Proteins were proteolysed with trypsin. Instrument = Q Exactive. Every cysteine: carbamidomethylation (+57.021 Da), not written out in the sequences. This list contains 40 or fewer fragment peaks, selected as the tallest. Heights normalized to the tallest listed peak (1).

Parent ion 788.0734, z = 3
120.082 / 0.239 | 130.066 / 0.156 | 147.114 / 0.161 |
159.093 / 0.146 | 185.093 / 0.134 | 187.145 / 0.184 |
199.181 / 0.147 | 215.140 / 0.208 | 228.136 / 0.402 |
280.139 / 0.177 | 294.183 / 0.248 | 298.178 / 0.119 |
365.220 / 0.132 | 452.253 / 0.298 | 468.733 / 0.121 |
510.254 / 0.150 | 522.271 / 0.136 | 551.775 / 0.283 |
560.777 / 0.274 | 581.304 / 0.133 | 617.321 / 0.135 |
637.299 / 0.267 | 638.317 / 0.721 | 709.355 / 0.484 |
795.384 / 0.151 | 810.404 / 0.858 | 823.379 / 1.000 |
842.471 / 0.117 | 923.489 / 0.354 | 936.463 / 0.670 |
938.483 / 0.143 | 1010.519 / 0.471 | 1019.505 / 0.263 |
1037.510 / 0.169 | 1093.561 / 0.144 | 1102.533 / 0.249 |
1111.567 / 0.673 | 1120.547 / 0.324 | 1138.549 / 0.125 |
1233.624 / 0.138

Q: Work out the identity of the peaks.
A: 147.114: y1+ +K, 294.183: y2+ +F, 365.220: y3+ +A, 452.253: y4+ +S, 638.317: y6+ +GE, 709.355: y7+ +A, 810.404: y8+ +T, 923.489: y9+ +L, 1010.519: y10+ +S, 1111.567: y11+ +T, 280.139: b3+ +AAH, 522.271: b5+ +LE, 637.299: b6+ +D, 823.379: b7+ +W, 936.463: b8+ +I, 468.733: b8++, 1037.510: b9+ +T, 1138.549: b10+ +T, 1093.561: y11-H2O+, 1019.505: b9-H2O+, 510.254: b9-H2O++, 1120.547: b10-H2O+, 560.777: b10-H2O++, 1233.624: b11-H2O+, 617.321: b11-H2O++, 795.384: a7+, 187.145: IT-CO internal, 215.140: IT internal, 120.082: imm F, 159.093: imm W

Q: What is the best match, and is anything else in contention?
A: AAHLEDWITTITSLTAGESAFK
Confidence: 99%

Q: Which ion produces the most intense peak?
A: Peak m/z 823.379 -> b7+: the first 7 residues (AAHLEDW), charge 1+.

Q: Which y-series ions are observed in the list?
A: y1, y2, y3, y4, y6, y7, y8, y9, y10 and y11.

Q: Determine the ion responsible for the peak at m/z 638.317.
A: Identity of m/z 638.317: y6+ - the last 6 residues (GESAFK), charge 1+.